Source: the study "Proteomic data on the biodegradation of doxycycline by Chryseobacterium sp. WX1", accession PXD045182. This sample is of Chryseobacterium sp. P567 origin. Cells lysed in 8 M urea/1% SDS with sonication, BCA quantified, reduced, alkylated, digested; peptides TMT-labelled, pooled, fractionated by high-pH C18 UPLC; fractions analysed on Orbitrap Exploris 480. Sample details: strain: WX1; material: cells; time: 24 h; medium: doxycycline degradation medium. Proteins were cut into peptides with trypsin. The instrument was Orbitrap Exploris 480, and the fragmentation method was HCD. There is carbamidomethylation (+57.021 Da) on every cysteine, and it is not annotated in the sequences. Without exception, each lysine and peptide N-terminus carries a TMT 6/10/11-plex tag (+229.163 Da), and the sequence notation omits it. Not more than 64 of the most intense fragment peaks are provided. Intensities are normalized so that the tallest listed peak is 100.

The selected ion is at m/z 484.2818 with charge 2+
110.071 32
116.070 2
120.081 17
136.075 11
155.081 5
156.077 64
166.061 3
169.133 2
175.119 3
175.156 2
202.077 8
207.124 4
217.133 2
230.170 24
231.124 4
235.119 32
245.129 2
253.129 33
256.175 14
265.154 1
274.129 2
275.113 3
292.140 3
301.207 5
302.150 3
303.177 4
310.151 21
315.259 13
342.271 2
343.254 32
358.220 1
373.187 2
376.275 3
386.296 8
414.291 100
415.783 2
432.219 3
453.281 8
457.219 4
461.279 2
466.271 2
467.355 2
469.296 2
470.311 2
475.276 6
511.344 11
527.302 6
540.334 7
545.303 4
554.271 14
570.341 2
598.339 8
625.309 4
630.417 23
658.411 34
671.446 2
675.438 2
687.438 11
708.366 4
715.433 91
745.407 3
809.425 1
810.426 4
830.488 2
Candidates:
  LAPFGPH | 99%
Formula: C44[13C]4H71N10[15N]O10; Theoretical neutral mass: 966.5490 Da; Mass error: +0.1 ppm; Specificity: one end was not made by the enzyme
Peak identities: 110.071 = H immonium | 120.081 = F immonium | 155.081 = GP internal | 156.077 = y1 | 217.133 = PF-CO internal | 230.170 = intact tag | 235.119 = y2-H2O | 245.129 = PF internal | 253.129 = y2 | 292.140 = y3-H2O | 302.150 = PFG internal | 310.151 = y3 | 315.259 = a1 | 343.254 = b1 | 373.187 = APFG internal | 386.296 = a2 | 414.291 = b2 | 457.219 = y4 | 475.276 = p-H2O++ | 511.344 = b3 | 554.271 = y5 | 625.309 = y6 | 630.417 = a4 | 658.411 = b4 | 687.438 = a5 | 715.433 = b5